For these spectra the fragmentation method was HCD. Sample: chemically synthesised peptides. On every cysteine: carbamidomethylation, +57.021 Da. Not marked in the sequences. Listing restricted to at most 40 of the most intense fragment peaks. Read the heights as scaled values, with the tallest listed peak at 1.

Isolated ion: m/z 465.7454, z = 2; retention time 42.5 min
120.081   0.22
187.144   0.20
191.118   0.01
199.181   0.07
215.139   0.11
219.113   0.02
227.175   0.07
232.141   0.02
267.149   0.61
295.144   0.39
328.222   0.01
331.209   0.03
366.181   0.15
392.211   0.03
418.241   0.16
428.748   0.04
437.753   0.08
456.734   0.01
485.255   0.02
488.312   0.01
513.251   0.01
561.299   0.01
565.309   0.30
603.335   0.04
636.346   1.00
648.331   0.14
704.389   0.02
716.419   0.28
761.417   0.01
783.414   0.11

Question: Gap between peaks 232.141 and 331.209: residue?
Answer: Observed difference: 99.068. Matching residue: valine (V). Residue mass: 99.068.

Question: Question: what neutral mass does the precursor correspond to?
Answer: Computed: 929.476 Da. Method: (m/z − 1.00728) × 2.

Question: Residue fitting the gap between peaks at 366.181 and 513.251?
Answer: A gap of 147.070 fits phenylalanine (F), residue mass 147.068.

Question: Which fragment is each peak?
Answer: 636.346 = y6; 267.149 = a2; 295.144 = b2; 565.309 = y5; 120.081 = imm. F; 418.241 = y4; 366.181 = b3; 783.414 = y7; 392.211 = y7(2+); 331.209 = y3; 485.255 = a4; 232.141 = y2; 219.113 = FA internal; 513.251 = b4; 191.118 = FA-28 internal

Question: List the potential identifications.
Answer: FFAFSVGR (prob. 0.99)

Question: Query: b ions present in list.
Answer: b2, b3 and b4.